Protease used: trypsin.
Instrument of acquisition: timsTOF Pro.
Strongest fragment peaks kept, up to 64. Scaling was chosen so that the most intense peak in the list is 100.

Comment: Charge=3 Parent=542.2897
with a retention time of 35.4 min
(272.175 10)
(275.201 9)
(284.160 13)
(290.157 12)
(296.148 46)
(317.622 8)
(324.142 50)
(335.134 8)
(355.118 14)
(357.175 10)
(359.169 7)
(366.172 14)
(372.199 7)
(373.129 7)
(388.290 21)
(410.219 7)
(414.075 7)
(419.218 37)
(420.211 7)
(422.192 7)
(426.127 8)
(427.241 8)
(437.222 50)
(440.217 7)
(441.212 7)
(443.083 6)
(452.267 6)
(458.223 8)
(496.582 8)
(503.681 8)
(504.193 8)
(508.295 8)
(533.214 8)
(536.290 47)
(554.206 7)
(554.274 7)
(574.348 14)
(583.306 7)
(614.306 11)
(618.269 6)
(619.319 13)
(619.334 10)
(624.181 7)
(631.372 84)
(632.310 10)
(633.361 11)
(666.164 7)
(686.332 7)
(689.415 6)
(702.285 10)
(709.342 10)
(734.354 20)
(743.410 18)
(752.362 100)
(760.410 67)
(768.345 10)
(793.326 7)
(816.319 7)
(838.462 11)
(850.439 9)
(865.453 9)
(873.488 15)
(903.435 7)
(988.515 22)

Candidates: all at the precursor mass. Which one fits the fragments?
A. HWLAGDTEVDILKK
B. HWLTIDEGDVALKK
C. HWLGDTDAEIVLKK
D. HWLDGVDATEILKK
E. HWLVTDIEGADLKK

Final answer: E, HWLVTDIEGADLKK. A count of matched b and y ions gives 3 for A, 3 for B, 3 for C, 3 for D and 11 for E.

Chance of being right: 0.99
What each peak is: y2 = 275.201 | a2 = 296.148 | b2 = 324.142 | int(GADL) = 357.175 | y7-NH3++ = 372.199 | int(EGAD) = 373.129 | y3 = 388.290 | b3-H2O = 419.218 | b3 = 437.222 | a4 = 508.295 | b4 = 536.290 | y5 = 574.348 | b5-H2O = 619.334 | y6 = 631.372 | b6-H2O = 734.354 | b6 = 752.362 | y7 = 760.410 | b7 = 865.453 | y8 = 873.488 | y9 = 988.515